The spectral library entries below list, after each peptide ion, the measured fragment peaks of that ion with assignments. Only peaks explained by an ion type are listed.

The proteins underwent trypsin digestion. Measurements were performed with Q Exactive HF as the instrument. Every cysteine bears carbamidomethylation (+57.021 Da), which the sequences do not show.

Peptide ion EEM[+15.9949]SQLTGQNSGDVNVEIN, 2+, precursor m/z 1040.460
133.061 = 100 (y1)
229.118 = 47 (y2-NH3)
246.145 = 91 (y2)
343.161 = 53 (internal-NVE)
357.176 = 23 (y3-H2O)
363.133 = 21 (internal-M[+15.9949]SQ)
375.187 = 29 (y3)
388.116 = 82 (b3-H2O)
406.127 = 28 (b3)
456.244 = 27 (y4-H2O)
475.148 = 21 (b4-H2O)
492.175 = 16 (internal-EM[+15.9949]SQ)
603.207 = 70 (b5-H2O)
621.217 = 41 (b5)
716.290 = 69 (b6-H2O)
734.300 = 84 (b6)
817.337 = 63 (b7-H2O)
835.349 = 59 (b7)
1002.416 = 19 (b9-H2O)
1020.429 = 28 (b9)
1393.541 = 19 (b13)
1492.616 = 21 (b14)
ID confidence: secure, 99%

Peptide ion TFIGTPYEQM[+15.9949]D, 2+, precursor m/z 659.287
120.081 = 11 (imm(F))
136.076 = 10 (imm(Y))
217.081 = 14 (y2-CH4SO)
221.128 = 100 (a2)
233.128 = 11 (internal-PY-CO)
249.123 = 95 (b2)
254.150 = 7 (internal-IGT-H2O)
261.123 = 13 (internal-PY)
272.160 = 9 (internal-IGT)
281.080 = 44 (y2)
362.207 = 13 (b3)
390.165 = 21 (internal-PYE)
391.127 = 22 (y3-H2O)
392.110 = 11 (y3-NH3)
409.138 = 19 (y3)
419.228 = 7 (b4)
492.282 = 6 (a5)
502.265 = 17 (b5-H2O)
518.223 = 23 (internal-PYEQ)
520.171 = 7 (y4-H2O)
520.277 = 10 (b5)
538.180 = 6 (y4)
665.260 = 8 (internal-PYEQM[+15.9949])
734.298 = 21 (y6-CH4SO)
762.380 = 6 (b7-H2O)
780.285 = 8 (y6-H2O)
781.271 = 12 (y6-NH3)
798.296 = 92 (y6)
891.419 = 7 (b8-H2O)
1019.480 = 8 (b9-H2O)
ID confidence: secure, 99%